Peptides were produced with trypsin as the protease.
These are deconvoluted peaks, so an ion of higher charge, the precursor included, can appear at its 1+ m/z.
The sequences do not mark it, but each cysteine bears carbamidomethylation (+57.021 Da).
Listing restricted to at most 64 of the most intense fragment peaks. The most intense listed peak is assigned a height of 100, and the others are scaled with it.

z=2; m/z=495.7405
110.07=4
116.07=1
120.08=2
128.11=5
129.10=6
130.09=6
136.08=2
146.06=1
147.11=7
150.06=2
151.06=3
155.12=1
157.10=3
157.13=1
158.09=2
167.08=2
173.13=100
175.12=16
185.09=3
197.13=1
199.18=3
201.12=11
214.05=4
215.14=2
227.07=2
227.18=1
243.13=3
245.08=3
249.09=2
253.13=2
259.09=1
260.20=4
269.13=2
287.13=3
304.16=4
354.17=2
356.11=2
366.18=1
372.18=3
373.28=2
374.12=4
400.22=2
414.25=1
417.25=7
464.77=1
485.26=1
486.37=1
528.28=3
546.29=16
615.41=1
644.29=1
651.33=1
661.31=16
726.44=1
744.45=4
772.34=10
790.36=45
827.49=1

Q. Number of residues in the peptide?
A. Its length is 8 residues.

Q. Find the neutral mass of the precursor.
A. 989.466 Da, i.e. (m/z − 1.00728) × 2.

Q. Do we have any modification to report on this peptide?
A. Negative.

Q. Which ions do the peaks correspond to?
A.
- y1-17, 158.09
- a2, 173.13
- y1, 175.12
- b2, 201.12
- int(IE-28), 215.14
- int(ED-18), 227.07
- int(IE), 243.13
- int(ED), 245.08
- y2-17, 287.13
- y2, 304.16
- int(ELE-18), 354.17
- int(EDE-18), 356.11
- int(ELE), 372.18
- int(EDE), 374.12
- y3-17, 400.22
- y3, 417.25
- y4-18, 528.28
- y4, 546.29
- y5-17, 644.29
- y5, 661.31
- y6-18, 772.34
- y6, 790.36

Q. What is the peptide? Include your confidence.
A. SIEDELER (0.99)